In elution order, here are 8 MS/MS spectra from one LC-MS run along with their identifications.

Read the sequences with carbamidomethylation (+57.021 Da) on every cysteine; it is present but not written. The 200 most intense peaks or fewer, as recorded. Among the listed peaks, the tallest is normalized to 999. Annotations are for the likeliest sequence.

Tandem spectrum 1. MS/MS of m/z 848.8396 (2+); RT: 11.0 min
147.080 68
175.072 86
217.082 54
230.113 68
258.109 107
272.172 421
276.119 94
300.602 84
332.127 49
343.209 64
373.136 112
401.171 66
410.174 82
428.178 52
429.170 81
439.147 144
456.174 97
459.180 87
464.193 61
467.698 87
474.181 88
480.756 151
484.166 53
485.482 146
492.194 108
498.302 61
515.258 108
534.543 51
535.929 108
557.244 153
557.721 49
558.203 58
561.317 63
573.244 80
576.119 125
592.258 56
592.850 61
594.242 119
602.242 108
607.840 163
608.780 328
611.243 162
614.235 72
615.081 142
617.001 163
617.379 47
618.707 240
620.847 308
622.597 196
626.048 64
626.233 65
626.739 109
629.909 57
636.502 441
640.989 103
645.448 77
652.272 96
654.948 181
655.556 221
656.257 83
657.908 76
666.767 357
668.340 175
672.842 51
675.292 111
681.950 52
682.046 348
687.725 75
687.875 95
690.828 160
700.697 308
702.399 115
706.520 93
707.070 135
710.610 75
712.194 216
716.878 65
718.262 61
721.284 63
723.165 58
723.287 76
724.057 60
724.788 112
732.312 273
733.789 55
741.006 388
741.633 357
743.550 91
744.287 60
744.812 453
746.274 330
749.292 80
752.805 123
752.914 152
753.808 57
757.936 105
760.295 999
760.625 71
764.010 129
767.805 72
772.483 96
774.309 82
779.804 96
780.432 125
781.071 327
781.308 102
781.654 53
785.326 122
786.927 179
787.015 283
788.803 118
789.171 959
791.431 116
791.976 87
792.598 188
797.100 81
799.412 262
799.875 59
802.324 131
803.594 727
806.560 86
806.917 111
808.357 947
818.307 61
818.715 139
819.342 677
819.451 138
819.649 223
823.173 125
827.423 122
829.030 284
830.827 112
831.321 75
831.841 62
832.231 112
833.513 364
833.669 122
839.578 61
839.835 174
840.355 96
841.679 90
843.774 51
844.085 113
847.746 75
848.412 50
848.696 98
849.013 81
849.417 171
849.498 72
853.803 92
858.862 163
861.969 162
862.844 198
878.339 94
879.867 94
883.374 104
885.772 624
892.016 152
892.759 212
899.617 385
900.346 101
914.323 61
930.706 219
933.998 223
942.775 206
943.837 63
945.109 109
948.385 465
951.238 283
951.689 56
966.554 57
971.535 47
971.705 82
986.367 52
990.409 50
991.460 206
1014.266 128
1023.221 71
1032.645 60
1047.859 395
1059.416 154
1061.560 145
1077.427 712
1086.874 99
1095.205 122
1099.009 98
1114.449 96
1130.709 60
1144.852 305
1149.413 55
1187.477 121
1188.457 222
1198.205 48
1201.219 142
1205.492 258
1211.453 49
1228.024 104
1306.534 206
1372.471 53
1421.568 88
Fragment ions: 272.172 is y2, 343.209 is y3, 515.258 is y5, 675.292 is y6, 732.312 is y7, 819.342 is y8, 410.174 is y8^2, 948.385 is y9, 1077.427 is y10, 1205.492 is y11, 1306.534 is y12, 1421.568 is y13, 175.072 is b2, 276.119 is b3, 492.194 is b5, 749.292 is b7, 878.339 is b8, 401.171 is y8-H2O^2, 1059.416 is y10-H2O, 1187.477 is y11-H2O, 1188.457 is y11-NH3, 594.242 is y11-H2O^2, 752.805 is y14-H2O^2, 258.109 is b3-H2O, 373.136 is b4-H2O, 474.181 is b5-H2O, 602.242 is b6-H2O, 839.835 is parent-H2O^2
Peptide: SSTDTQEESGCGDAPR - very high
Explained intensity: 17% | Organism: Toxoplasma gondii | Order not shown by the fragments: G12-D13, P15-R16

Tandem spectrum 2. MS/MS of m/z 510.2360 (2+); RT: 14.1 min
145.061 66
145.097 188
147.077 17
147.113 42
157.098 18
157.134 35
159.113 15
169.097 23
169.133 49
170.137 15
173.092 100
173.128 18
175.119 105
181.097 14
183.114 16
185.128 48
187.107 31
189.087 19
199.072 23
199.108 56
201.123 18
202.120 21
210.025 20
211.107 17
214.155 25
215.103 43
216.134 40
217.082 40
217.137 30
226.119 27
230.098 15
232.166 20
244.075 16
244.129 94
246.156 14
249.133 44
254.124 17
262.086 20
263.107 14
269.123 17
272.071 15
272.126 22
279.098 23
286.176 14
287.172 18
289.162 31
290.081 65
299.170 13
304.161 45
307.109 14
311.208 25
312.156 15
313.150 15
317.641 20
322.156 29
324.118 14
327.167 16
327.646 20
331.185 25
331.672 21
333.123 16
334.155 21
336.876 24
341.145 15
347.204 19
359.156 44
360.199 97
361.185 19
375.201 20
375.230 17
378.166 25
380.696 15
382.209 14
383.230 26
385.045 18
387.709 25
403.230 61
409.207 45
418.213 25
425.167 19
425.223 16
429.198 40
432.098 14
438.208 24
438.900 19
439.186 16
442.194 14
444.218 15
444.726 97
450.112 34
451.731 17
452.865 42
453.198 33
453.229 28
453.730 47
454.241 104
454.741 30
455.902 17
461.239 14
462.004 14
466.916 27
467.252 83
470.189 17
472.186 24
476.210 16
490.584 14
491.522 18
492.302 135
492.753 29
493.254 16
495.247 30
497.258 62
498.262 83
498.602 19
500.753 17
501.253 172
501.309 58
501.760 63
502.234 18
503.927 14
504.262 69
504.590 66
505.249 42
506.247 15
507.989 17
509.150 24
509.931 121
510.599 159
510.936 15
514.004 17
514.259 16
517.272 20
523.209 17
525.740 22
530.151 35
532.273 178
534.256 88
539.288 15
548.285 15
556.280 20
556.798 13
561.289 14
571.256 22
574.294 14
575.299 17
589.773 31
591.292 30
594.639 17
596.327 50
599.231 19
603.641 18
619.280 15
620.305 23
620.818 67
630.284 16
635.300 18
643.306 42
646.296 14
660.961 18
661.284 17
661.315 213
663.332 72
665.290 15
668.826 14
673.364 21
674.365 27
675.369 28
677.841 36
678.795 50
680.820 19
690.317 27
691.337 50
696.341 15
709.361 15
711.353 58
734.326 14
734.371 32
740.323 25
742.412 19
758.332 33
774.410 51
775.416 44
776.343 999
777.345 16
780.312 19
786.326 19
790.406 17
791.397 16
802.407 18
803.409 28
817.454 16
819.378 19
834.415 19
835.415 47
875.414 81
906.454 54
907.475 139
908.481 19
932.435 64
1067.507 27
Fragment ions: 175.119 is y1, 304.161 is y2, 403.230 is y3, 532.273 is y4, 661.315 is y5, 776.343 is y6, 875.414 is y7, 438.208 is y7^2, 932.435 is y8, 145.061 is b2, 244.129 is b3, 359.156 is b4, 514.259 is y4-H2O, 643.306 is y5-H2O, 322.156 is y5-H2O^2, 758.332 is y6-H2O, 226.119 is b3-H2O, 341.145 is b4-H2O, 470.189 is b5-H2O, 599.231 is b6-H2O, 216.134 is a3, 272.126 is GVD internal, 777.345 is y6+i
Peptide: SGVDEEVER - very high
Explained intensity: 28% | Organism: Toxoplasma gondii | Order not shown by the fragments: none

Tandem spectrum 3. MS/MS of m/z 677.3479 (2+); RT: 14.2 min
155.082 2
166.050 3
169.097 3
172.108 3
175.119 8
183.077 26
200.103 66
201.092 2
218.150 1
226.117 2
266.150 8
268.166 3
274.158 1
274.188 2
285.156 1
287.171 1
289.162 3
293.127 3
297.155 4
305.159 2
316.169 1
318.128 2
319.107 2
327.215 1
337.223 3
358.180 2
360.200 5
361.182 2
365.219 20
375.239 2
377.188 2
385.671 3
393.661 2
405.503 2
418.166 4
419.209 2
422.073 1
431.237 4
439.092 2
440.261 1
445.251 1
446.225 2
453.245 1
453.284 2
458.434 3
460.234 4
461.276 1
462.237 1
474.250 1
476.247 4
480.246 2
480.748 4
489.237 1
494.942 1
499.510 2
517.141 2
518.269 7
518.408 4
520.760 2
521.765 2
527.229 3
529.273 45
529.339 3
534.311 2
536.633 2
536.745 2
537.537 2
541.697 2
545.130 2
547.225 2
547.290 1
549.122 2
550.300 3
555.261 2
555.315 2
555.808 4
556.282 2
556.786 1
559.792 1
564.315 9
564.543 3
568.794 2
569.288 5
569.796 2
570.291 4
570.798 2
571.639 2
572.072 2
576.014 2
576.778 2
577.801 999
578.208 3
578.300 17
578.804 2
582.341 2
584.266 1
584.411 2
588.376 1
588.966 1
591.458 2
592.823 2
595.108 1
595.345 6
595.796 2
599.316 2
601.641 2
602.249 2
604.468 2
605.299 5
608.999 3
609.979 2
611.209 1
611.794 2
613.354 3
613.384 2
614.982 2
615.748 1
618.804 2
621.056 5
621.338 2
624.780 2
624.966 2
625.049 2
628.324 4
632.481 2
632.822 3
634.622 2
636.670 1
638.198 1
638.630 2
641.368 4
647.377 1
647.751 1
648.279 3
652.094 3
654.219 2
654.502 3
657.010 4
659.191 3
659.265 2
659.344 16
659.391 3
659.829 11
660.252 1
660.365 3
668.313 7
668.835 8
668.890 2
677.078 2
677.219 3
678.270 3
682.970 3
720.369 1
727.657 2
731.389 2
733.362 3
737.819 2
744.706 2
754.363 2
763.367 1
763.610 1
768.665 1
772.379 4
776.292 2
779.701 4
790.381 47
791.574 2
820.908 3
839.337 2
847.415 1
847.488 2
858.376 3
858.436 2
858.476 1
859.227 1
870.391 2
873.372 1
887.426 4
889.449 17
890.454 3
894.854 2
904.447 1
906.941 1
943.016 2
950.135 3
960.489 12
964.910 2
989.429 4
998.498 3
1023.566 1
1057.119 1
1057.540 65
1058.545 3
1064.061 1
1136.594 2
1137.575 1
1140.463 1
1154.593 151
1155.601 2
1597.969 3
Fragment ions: 175.119 is y1, 289.162 is y3, 360.200 is y4, 431.237 is y5, 518.269 is y6, 605.299 is y7, 733.362 is y8, 790.381 is y9, 889.449 is y10, 960.489 is y11, 480.748 is y11^2, 1057.540 is y12, 529.273 is y12^2, 1154.593 is y13, 577.801 is y13^2, 200.103 is b2, 297.155 is b3, 564.315 is b6, 621.338 is b7, 358.180 is y8-H2O^2, 520.760 is y12-NH3^2, 1137.575 is y13-NH3, 568.794 is y13-H2O^2, 569.288 is y13-NH3^2, 632.822 is y14-H2O^2, 183.077 is b2-NH3, 547.290 is b6-NH3, 731.389 is b8-H2O, 172.108 is a2, 668.835 is parent-NH3^2, 169.097 is PA internal, 226.117 is QP internal, 266.150 is PPA internal, 268.166 is PAV internal, 285.156 is VGQ internal, 365.219 is PPAV internal, 453.245 is PAVGQ internal, 550.300 is PPAVGQ internal, 578.300 is y13^2+i, 578.804 is y13^2+2i, 890.454 is y10+i, 1058.545 is y12+i, 1155.601 is y13+i
Peptide: AQPPAVGQSSAAGGR - high
Explained intensity: 81% | Organism: Toxoplasma gondii | Order not shown by the fragments: A1-Q2

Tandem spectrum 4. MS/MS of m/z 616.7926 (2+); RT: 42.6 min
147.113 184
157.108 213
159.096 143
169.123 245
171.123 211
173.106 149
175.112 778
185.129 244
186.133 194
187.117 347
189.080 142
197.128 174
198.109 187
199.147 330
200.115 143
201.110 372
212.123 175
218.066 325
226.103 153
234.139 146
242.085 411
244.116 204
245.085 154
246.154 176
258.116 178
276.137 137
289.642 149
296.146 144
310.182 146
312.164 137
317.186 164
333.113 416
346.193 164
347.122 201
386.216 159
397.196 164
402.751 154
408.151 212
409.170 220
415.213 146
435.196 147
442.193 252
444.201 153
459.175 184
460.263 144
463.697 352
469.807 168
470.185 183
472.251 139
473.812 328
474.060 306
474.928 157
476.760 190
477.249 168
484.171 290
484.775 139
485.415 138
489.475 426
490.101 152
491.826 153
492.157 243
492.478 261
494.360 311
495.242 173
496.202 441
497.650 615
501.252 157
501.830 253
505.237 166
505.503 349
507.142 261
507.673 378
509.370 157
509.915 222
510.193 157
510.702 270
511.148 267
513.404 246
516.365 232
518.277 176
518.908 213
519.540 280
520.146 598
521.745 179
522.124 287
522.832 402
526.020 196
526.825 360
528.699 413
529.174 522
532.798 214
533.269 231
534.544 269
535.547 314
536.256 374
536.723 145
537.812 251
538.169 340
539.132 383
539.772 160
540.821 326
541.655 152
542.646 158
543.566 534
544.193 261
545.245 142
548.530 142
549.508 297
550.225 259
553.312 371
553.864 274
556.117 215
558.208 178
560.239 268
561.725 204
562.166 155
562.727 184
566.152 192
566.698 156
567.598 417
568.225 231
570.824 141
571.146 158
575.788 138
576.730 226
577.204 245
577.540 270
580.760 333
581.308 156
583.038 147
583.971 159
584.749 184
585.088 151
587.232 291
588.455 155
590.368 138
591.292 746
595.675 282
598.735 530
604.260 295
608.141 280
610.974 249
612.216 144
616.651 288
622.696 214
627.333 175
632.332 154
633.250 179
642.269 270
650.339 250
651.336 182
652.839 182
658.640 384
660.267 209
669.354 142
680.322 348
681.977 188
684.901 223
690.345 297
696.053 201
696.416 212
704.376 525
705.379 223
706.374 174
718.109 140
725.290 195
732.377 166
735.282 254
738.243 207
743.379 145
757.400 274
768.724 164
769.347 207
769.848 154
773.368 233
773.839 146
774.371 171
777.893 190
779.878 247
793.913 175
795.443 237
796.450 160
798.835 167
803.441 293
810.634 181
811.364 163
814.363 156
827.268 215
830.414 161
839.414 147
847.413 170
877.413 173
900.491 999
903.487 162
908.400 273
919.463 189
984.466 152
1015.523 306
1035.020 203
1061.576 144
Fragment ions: 591.292 is y5, 296.146 is y5^2, 704.376 is y6, 803.441 is y7, 900.491 is y8, 1015.523 is y9, 157.108 is y1-H2O, 705.379 is y6+i
Peptide: GCDPVLGVEMR - high
Explained intensity: 7% | Organism: Toxoplasma gondii | Order not shown by the fragments: G1-C2, G7-R11

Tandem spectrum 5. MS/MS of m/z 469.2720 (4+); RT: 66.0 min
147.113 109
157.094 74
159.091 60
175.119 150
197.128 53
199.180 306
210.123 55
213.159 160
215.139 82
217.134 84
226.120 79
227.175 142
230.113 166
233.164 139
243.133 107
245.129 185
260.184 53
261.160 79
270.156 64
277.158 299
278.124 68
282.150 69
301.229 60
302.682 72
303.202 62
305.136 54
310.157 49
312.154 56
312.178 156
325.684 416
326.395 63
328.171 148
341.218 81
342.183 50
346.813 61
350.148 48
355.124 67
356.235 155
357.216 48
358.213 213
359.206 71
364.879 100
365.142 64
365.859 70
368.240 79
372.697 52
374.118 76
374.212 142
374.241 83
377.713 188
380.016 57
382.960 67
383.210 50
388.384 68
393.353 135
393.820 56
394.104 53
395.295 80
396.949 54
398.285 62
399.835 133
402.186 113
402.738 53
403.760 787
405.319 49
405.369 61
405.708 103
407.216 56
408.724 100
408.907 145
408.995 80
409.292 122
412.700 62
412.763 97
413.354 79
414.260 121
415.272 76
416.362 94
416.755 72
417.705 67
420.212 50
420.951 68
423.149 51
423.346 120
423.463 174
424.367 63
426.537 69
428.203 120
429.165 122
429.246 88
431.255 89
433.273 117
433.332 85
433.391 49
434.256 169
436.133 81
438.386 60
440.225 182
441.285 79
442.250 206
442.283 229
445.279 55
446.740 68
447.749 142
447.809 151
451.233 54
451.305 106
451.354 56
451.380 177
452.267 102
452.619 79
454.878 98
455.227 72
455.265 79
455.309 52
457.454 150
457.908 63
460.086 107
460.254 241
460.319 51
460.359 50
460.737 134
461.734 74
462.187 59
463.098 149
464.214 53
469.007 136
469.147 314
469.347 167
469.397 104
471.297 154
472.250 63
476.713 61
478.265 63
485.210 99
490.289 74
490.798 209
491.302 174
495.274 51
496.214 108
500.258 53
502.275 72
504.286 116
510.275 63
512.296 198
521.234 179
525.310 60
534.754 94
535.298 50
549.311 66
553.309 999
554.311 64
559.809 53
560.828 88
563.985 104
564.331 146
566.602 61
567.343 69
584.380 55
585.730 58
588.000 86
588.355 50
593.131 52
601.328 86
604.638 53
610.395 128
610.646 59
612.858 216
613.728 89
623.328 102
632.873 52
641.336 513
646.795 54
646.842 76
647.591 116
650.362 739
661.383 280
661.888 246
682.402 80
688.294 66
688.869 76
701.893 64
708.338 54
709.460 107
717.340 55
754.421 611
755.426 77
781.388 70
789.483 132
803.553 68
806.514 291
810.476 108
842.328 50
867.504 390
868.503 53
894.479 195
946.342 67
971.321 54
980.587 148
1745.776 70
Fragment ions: 175.119 is y1, 312.178 is y2, 512.296 is y4, 641.336 is y5, 754.421 is y6, 377.713 is y6^2, 867.504 is y7, 434.256 is y7^2, 980.587 is y8, 490.798 is y8^2, 564.331 is y9^2, 612.858 is y10^2, 408.907 is y10^3, 661.383 is y11^2, 563.985 is y14^3, 553.309 is b5, 277.158 is b5^2, 650.362 is b6, 325.684 is b6^2, 374.212 is b7^2, 894.479 is b8, 447.749 is b8^2, 504.286 is b9^2, 560.828 is b10^2, 623.328 is y5-H2O, 535.298 is b5-H2O, 525.310 is a5, 199.180 is LL-CO internal, 215.139 is LE-CO internal, 217.134 is PF-CO internal, 227.175 is LL internal, 233.164 is FL-CO internal, 243.133 is LE internal, 245.129 is PF internal, 261.160 is FL internal, 342.183 is PPF internal, 358.213 is PFL internal, 374.241 is FLL internal, 440.225 is ARPD internal, 455.265 is PPFL internal, 471.297 is PFLL internal, 584.380 is PFLLL internal, 491.302 is y8^2+i, 554.311 is b5+i, 661.888 is y11^2+i, 755.426 is y6+i, 868.503 is y7+i
Peptide: LARPDPPFLLLESLHR - very high
Explained intensity: 40% | Organism: Toxoplasma gondii | Order not shown by the fragments: L1-A2, R3-D5, S13-L14

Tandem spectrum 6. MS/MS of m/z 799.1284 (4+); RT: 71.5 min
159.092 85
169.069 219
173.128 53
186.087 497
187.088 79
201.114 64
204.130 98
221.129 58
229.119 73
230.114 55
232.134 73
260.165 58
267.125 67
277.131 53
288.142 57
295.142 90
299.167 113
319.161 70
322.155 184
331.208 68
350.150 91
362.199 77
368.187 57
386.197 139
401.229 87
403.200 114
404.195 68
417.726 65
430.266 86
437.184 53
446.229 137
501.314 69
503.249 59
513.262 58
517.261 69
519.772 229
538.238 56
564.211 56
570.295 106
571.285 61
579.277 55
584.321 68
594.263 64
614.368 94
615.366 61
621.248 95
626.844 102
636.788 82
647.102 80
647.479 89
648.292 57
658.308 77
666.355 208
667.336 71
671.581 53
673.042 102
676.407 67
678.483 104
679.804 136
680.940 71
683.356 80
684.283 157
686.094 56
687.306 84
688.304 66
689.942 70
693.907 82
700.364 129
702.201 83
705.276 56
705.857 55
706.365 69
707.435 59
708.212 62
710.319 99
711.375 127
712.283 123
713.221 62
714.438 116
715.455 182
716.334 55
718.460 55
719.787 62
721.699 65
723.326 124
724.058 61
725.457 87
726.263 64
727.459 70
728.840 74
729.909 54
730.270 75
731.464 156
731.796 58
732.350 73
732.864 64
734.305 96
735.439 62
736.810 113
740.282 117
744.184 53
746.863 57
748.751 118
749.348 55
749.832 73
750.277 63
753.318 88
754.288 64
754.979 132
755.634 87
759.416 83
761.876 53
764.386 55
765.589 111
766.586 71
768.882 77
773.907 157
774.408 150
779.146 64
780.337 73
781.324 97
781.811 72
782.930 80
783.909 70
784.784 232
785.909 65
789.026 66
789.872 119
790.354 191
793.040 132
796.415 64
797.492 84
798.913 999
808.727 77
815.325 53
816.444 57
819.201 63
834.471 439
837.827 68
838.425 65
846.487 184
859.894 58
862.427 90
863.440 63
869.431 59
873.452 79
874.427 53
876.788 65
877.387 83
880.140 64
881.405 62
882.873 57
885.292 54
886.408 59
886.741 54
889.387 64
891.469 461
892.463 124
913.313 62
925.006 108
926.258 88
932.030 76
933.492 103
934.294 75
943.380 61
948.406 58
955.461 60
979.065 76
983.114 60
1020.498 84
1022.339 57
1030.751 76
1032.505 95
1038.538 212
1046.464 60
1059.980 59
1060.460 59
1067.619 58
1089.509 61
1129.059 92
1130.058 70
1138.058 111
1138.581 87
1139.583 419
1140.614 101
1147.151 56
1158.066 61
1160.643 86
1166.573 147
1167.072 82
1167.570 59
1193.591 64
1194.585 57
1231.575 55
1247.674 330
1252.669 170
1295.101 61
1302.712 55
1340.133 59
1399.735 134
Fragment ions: 319.161 is y3, 666.355 is y6, 417.726 is y8^2, 891.469 is y9, 1038.538 is y10, 519.772 is y10^2, 1139.583 is y11, 570.295 is y11^2, 1252.669 is y12, 626.844 is y12^2, 1399.735 is y13, 700.364 is y13^2, 773.907 is y14^2, 1032.505 is y19^2, 1138.058 is y21^2, 1166.573 is y22^2, 186.087 is b2, 299.167 is b3, 816.444 is y8-H2O, 873.452 is y9-H2O, 1129.059 is y21-H2O^2, 1158.066 is y22-NH3^2, 1295.101 is y24-NH3^2, 368.187 is b4-H2O, 403.200 is LSMA internal, 187.088 is b2+i, 774.408 is y14^2+i, 1167.072 is y22^2+i, 1167.570 is y22^2+2i
Peptide: GQLSMANCGPNTNSSQFFITFGPAPHLDGK - high
Explained intensity: 22% | Organism: Toxoplasma gondii | Order not shown by the fragments: G1-Q2, S4-C8, P10-N11, T12-Q16, P23-A24, P25-L27, D28-K30

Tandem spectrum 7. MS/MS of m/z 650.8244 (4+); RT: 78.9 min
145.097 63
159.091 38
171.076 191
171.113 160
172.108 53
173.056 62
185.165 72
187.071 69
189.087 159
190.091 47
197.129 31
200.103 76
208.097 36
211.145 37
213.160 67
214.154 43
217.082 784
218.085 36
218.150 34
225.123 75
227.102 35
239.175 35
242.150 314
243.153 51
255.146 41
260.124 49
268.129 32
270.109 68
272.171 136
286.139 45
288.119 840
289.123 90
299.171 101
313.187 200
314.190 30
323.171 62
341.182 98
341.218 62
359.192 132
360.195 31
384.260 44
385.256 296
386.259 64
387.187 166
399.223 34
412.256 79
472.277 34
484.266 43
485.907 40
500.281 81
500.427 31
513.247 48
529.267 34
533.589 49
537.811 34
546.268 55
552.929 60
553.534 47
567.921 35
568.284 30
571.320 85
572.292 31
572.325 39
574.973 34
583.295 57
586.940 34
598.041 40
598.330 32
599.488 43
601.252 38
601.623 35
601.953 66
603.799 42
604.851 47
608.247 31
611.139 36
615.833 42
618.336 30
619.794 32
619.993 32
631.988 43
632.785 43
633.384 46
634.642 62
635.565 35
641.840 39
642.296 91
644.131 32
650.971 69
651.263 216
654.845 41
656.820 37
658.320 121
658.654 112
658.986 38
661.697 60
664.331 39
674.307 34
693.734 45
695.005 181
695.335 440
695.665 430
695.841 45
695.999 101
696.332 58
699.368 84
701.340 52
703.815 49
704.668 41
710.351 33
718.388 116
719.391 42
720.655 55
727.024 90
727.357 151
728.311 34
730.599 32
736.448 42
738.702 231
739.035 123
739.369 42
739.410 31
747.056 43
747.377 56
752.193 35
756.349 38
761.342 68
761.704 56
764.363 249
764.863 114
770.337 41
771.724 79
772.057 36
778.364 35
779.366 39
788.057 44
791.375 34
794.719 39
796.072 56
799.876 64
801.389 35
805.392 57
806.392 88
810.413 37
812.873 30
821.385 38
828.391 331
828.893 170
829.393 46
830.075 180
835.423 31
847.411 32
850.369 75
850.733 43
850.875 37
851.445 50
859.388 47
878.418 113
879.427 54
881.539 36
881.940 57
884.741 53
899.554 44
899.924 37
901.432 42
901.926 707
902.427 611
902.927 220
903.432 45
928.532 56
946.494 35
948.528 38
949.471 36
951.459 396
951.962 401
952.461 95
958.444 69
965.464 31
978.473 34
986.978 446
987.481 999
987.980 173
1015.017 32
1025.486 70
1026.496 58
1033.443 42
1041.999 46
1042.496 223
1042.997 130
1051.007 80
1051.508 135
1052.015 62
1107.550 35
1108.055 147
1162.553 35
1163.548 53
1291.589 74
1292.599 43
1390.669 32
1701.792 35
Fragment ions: 272.171 is y2, 385.256 is y3, 571.320 is y5, 718.388 is y6, 878.418 is y7, 1025.486 is y8, 513.247 is y8^2, 1162.553 is y9, 1291.589 is y10, 1390.669 is y11, 764.363 is y12^2, 799.876 is y13^2, 533.589 is y13^3, 828.391 is y14^2, 901.926 is y15^2, 601.623 is y15^3, 951.459 is y16^2, 634.642 is y16^3, 986.978 is y17^2, 658.320 is y17^3, 1107.550 is y19^2, 738.702 is y19^3, 771.724 is y20^3, 217.082 is b2, 288.119 is b3, 387.187 is b4, 699.368 is b7, 1051.007 is b19^2, 255.146 is y2-NH3, 978.473 is y17-NH3^2, 270.109 is b3-H2O, 1041.999 is b19-H2O^2, 1042.496 is b19-NH3^2, 189.087 is a2, 260.124 is a3, 359.192 is a4, 171.113 is AV internal, 172.108 is QA-CO internal, 185.165 is VL-CO internal, 187.071 is DA internal, 200.103 is QA internal, 211.145 is LP internal, 213.160 is VL internal, 214.154 is LQ-CO internal, 242.150 is LQ internal, 286.139 is DAV internal, 299.171 is QAV internal, 313.187 is LQA internal, 341.218 is VLQ internal, 399.223 is DAVL internal, 412.256 is AVLQ internal, 190.091 is a2+i, 218.085 is b2+i, 243.153 is LQ internal+i, 289.123 is b3+i, 314.190 is LQA internal+i, 360.195 is a4+i, 386.259 is y3+i, 572.325 is y5+i, 601.953 is y15^3+i, 658.654 is y17^3+i, 658.986 is y17^3+2i, 719.391 is y6+i, 739.035 is y19^3+i, 739.369 is y19^3+2i, 764.863 is y12^2+i, 772.057 is y20^3+i, 828.893 is y14^2+i, 829.393 is y14^2+2i, 879.427 is y7+i, 902.427 is y15^2+i, 902.927 is y15^2+2i, 903.432 is y15^2+3i, 951.962 is y16^2+i, 952.461 is y16^2+2i, 987.481 is y17^2+i, 987.980 is y17^2+2i, 1026.496 is y8+i, 1042.997 is b19-NH3^2+i, 1051.508 is b19^2+i, 1052.015 is b19^2+2i, 1292.599 is y10+i
Peptide: TDAVLQAVFGAHVEHFCFADLPR - very high
Explained intensity: 64% | Organism: Toxoplasma gondii | Order not shown by the fragments: T1-D2, L5-Q6, P22-R23

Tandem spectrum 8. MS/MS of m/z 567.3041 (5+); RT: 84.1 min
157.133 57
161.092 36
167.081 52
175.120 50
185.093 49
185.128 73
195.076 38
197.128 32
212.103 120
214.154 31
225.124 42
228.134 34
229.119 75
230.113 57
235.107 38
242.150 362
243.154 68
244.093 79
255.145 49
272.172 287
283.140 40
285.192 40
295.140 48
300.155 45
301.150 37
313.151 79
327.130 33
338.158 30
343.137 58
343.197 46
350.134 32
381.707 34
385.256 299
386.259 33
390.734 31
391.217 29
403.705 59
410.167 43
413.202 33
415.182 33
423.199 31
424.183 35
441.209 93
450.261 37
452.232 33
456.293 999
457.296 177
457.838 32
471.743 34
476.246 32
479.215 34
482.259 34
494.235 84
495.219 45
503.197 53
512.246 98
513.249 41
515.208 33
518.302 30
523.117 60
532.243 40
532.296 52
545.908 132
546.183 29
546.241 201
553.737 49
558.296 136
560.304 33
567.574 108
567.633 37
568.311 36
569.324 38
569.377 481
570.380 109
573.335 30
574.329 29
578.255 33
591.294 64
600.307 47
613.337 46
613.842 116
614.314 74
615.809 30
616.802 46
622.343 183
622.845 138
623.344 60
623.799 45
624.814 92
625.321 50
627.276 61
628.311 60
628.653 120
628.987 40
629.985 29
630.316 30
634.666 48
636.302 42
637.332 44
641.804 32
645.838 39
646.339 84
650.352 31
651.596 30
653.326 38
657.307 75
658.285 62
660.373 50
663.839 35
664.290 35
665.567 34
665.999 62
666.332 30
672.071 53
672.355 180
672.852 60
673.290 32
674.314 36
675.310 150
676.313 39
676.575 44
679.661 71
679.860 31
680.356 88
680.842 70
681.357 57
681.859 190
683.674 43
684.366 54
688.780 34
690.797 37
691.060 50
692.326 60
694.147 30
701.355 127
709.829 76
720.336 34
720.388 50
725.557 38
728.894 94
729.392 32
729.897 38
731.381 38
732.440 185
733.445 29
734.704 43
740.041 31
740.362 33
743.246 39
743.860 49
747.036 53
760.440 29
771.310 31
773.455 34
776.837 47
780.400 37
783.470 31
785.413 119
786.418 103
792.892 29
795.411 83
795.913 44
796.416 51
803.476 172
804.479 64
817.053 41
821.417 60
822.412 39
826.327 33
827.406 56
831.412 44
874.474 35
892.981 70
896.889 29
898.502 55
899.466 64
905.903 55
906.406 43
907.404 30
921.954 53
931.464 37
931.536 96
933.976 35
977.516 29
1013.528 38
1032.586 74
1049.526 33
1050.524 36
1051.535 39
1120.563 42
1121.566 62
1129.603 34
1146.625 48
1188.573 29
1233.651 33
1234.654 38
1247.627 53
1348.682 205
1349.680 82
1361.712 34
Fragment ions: 175.120 is y1, 272.172 is y2, 385.256 is y3, 456.293 is y4, 569.377 is y5, 285.192 is y5^2, 732.440 is y6, 803.476 is y7, 931.536 is y8, 1032.586 is y9, 1146.625 is y10, 622.343 is y11^2, 679.860 is y12^2, 242.150 is b2, 343.197 is b3, 692.326 is b6, 645.838 is b11^2, 1361.712 is b12, 795.411 is b14^2, 255.145 is y2-NH3, 1129.603 is y10-NH3, 613.337 is y11-H2O^2, 225.124 is b2-NH3, 413.202 is b4-NH3, 674.314 is b6-H2O, 672.355 is b12-H2O^2, 728.894 is b13-H2O^2, 214.154 is a2, 157.133 is AL-CO internal, 185.128 is AL internal, 212.103 is PN internal, 229.119 is DL internal, 230.113 is QT internal, 235.107 is SF internal, 283.140 is TQA-H2O internal, 295.140 is PNT-H2O internal, 300.155 is LDA internal, 301.150 is TQA internal, 313.151 is PNT internal, 327.130 is DPN internal, 350.134 is SFD internal, 415.182 is DALD internal, 441.209 is PNTQ internal, 512.246 is PNTQA internal, 675.310 is PNTQAY internal, 243.154 is b2+i, 386.259 is y3+i, 457.296 is y4+i, 513.249 is PNTQA internal+i, 570.380 is y5+i, 622.845 is y11^2+i, 623.344 is y11^2+2i, 672.852 is b12-H2O^2+i, 676.313 is PNTQAY internal+i, 729.392 is b13-H2O^2+i, 729.897 is b13-H2O^2+2i, 733.445 is y6+i, 795.913 is b14^2+i, 796.416 is b14^2+2i, 804.479 is y7+i
Peptide: LQTSFDLTRLDALDPNTQAYLALPR - very high
Explained intensity: 46% | Organism: Toxoplasma gondii | Order not shown by the fragments: L1-Q2, S4-D6, L7-D11

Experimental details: The sample derives from Toxoplasma gondii ME49. Proximity-labelling proteomics in Toxoplasma gondii to map protein neighbourhoods of the inner conoid. CF5-TurboID samples were compared with cytosolic TurboID controls, and N- and C-terminal ICAT TurboID fusions were compared with matching controls, with two to three biological replicates each. Experimental condition: extract: streptavidin enrichment of biotinylated proteins, in-gel tryptic digest. Enzymatic digestion was performed using trypsin.